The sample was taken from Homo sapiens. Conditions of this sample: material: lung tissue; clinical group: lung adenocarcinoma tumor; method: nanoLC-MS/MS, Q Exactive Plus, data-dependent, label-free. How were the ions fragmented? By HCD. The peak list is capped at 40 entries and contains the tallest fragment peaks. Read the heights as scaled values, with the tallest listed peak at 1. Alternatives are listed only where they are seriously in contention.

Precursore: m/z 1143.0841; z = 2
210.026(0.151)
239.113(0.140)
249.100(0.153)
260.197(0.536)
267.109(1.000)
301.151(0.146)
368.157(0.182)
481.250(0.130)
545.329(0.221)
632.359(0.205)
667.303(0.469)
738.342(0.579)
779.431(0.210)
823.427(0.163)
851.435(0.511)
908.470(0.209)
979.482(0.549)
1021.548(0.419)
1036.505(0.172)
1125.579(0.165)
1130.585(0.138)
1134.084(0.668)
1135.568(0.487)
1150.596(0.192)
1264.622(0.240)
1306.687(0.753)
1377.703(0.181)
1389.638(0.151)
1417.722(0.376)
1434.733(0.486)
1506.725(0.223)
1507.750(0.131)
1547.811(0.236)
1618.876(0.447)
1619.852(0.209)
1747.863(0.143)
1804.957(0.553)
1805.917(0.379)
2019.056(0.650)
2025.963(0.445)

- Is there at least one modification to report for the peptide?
  Modifications to report: none.

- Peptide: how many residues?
  21 residues in total.

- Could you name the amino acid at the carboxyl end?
  Lysine, written K.

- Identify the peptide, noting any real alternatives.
  HETLGEALQGVELEFSGLDIK
Confidence in the match: firm
Runners-up: -

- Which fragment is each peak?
  260.197 → y2
545.329 → y5
632.359 → y6
779.431 → y7
908.470 → y8
1021.548 → y9
1150.596 → y10
1306.687 → y12
1434.733 → y13
1547.811 → y14
1618.876 → y15
1804.957 → y17
2019.056 → y19
267.109 → b2
368.157 → b3
667.303 → b6
738.342 → b7
851.435 → b8
979.482 → b9
1036.505 → b10
1135.568 → b11
1264.622 → b12
1377.703 → b13
1506.725 → b14
2025.963 → b19
1417.722 → y13-NH3
249.100 → b2-H2O
239.113 → a2
823.427 → a8
1134.084 → parent-H2O^2

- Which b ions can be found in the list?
  b2, b3, b6, b7, b8, b9, b10, b11, b12, b13, b14 and b19.

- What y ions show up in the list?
  y2, y5, y6, y7, y8, y9, y10, y12, y13, y14, y15, y17 and y19.

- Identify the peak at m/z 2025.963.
  Ion: b19. m/z: 2025.963. Corresponds to the first 19 residues (HETLGEALQGVELEFSGLD), charge 1+.